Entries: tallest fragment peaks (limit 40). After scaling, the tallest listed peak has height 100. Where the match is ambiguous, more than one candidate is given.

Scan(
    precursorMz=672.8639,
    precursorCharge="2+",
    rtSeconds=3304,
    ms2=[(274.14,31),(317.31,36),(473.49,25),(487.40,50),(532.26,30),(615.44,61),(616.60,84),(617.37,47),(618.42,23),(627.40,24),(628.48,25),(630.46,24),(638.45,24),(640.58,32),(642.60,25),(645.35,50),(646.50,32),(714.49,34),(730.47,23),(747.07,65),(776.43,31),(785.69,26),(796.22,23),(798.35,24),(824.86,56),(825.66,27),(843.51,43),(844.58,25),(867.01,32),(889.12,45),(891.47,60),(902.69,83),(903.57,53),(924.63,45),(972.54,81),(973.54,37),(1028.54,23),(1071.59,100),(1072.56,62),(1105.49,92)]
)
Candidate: LC[Carbamidomethyl]VEEVQGILGK (99%)
Formula: C58H101N15O19S; Protein: AMP-dependent synthetase/ligase domain-containing protein (TCDM_08472, V5BC74); Position in protein: 349-360; Taxon: Trypanosoma cruzi; Measured neutral mass: 1343.713 Da; Order not shown by the fragments: G8-I9, L10-K12
Peak annotations: y3 317.31, y5 487.40, y6 615.44, y7 714.49, y8 843.51, y9 972.54, y10 1071.59, y11(2+) 616.60, b2 274.14, b6 730.47, b9 1028.54, y8 iso1 844.58, y9 iso1 973.54, y10 iso1 1072.56

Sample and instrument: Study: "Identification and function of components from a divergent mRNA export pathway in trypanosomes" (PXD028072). Sample species: Trypanosoma cruzi Dm28c. The sample: strain: Dm28c; genotype: wild type. Digest: trypsin. Instrument for these spectra: LTQ Orbitrap XL ETD. Fragment tolerance: 0.5 m/z.